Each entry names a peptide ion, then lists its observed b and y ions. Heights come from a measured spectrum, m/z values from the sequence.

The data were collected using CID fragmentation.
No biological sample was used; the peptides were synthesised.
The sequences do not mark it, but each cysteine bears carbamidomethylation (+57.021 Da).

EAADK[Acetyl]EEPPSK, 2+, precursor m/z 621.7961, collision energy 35
234.145; 0.01 (y2)
331.198; 0.05 (y3)
387.151; 0.02 (b4)
428.250; 1.00 (y4)
428.724; 0.22 (y7++)
486.238; 0.10 (y8++)
521.756; 0.15 (y9++)
557.293; 0.26 (y5)
686.336; 0.28 (y6)
815.342; 0.22 (b7)
856.441; 0.07 (y7)
912.395; 0.01 (b8)
971.468; 0.07 (y8)
1042.505; 0.05 (y9)
1096.479; 0.03 (b10)

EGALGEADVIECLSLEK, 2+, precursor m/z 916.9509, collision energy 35
276.155; 0.02 (y2)
371.193; 0.04 (b4)
389.239; 0.09 (y3)
476.271; 0.27 (y4)
557.257; 0.09 (b6)
589.356; 0.09 (y5)
628.294; 0.09 (b7)
731.858; 0.07 (y13++)
743.321; 0.13 (b8)
749.386; 0.42 (y6)
788.400; 0.22 (y14++)
823.919; 0.38 (y15++)
842.389; 0.27 (b9)
852.430; 0.05 (y16++)
878.429; 0.87 (y7)
955.473; 0.18 (b10)
991.513; 1.00 (y8)
1084.516; 0.15 (b11)
1090.581; 0.33 (y9)
1205.608; 0.60 (y10)
1244.546; 0.07 (b12)
1276.645; 0.65 (y11)
1357.630; 0.13 (b13)
1405.688; 0.15 (y12)
1444.662; 0.09 (b14)
1462.709; 0.45 (y13)
1557.746; 0.02 (b15)
1575.793; 0.02 (y14)
1686.789; 0.07 (b16)

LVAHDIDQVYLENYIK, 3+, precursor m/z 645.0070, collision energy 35
260.197; 0.04 (y2)
382.701; 0.03 (b7++)
390.219; 0.09 (y6++)
421.256; 0.02 (b4)
423.260; 0.05 (y3)
446.730; 0.23 (b8++)
471.750; 0.60 (y7++)
496.264; 0.51 (b9++)
521.284; 0.08 (y8++)
536.283; 0.01 (b5)
537.303; 0.14 (y4)
577.796; 0.75 (b10++)
585.314; 0.07 (y9++)
634.338; 0.37 (b11++)
649.367; 0.02 (b6)
666.346; 0.48 (y5)
698.859; 0.15 (b12++)
755.880; 0.07 (b13++)
756.883; 0.01 (y12++)
764.394; 0.05 (b7)
779.430; 0.69 (y6)
837.412; 0.21 (b14++)
860.931; 0.07 (y14++)
892.452; 0.28 (b8)
893.954; 0.45 (b15++)
942.493; 1.00 (y7)
991.521; 0.40 (b9)
1041.562; 0.08 (y8)
1154.584; 0.07 (b10)

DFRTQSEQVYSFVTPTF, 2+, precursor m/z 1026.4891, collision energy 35
364.187; 0.49 (y3)
419.204; 0.02 (b3)
465.234; 0.43 (y4)
520.251; 0.03 (b4)
546.259; 0.04 (b9++)
564.303; 0.05 (y5)
627.791; 0.01 (b10++)
648.310; 0.06 (b5)
671.307; 0.01 (b11++)
711.371; 0.08 (y6)
735.342; 0.06 (b6)
744.841; 0.01 (b12++)
794.376; 0.08 (b13++)
798.403; 0.20 (y7)
844.899; 0.29 (b14++)
864.385; 0.11 (b7)
893.426; 0.07 (b15++)
895.441; 0.04 (y15++)
943.950; 0.20 (b16++)
961.467; 0.27 (y8)
968.976; 0.05 (y16++)
992.443; 0.13 (b8)
1060.535; 0.04 (y9)
1091.512; 0.45 (b9)
1188.594; 0.05 (y10)
1254.575; 0.42 (b10)
1317.636; 0.02 (y11)
1341.607; 0.20 (b11)
1404.668; 0.03 (y12)
1488.675; 0.19 (b12)
1587.744; 0.80 (b13)
1633.774; 0.03 (y14)
1688.792; 1.00 (b14)

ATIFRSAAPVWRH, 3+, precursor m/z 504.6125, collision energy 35
156.077; 0.07 (y1)
173.092; 0.04 (b2)
312.178; 0.11 (y2)
347.693; 1.00 (y5++)
374.211; 0.07 (b7++)
383.211; 0.18 (y6++)
409.730; 0.14 (b8++)
433.245; 0.04 (b4)
458.256; 0.18 (b9++)
462.246; 0.04 (y8++)
498.257; 0.46 (y3)
540.297; 0.11 (y9++)
597.326; 0.14 (y4)
600.830; 0.04 (b11++)
613.831; 0.29 (y10++)
670.373; 0.50 (y11++)
678.880; 0.29 (b12++)
694.378; 0.57 (y5)
747.415; 0.14 (b7)
765.415; 0.07 (y6)
818.452; 0.61 (b8)

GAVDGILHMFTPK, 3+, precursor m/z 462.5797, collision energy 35
228.134; 0.04 (b3)
343.161; 0.02 (b4)
437.236; 0.03 (y7++)
493.778; 0.01 (y8++)
522.289; 0.12 (y9++)
579.802; 0.70 (y10++)
620.313; 0.05 (b12++)
629.337; 1.00 (y11++)

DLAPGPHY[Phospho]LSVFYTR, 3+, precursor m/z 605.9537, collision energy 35
229.118; 0.09 (b2)
300.155; 0.09 (b3)
439.230; 0.02 (y3)
566.247; 0.01 (b10++)
586.298; 0.04 (y4)
689.316; 0.02 (b12++)
710.326; 0.01 (y11++)
758.853; 1.00 (y12++)
794.371; 0.25 (y13++)

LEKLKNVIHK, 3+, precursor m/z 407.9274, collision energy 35
147.113; 0.06 (y1)
242.660; 0.01 (b4++)
243.134; 0.30 (b2)
248.666; 0.02 (y4++)
284.172; 0.05 (y2)
306.708; 0.05 (b5++)
363.729; 0.46 (b6++)
369.735; 0.17 (y6++)
371.229; 0.06 (b3)
397.256; 0.09 (y3)
413.263; 0.03 (b7++)
426.277; 0.10 (y7++)
469.805; 0.02 (b8++)
484.313; 0.12 (b4)
490.324; 1.00 (y8++)
496.324; 0.22 (y4)
538.335; 0.22 (b9++)
554.846; 0.91 (y9++)
612.408; 0.02 (b5)
726.451; 0.02 (b6)
738.462; 0.02 (y6)
825.519; 0.02 (b7)
851.546; 0.03 (y7)
938.603; 0.02 (b8)

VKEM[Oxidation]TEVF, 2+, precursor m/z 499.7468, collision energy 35
166.086; 0.36 (y1)
228.171; 0.07 (b2)
265.155; 0.17 (y2)
357.213; 0.02 (b3)
367.673; 0.04 (b6++)
394.197; 0.05 (y3)
417.207; 0.22 (b7++)
605.296; 0.05 (b5)
734.339; 0.26 (b6)
771.323; 0.11 (y6)
833.407; 1.00 (b7)
899.418; 0.01 (y7)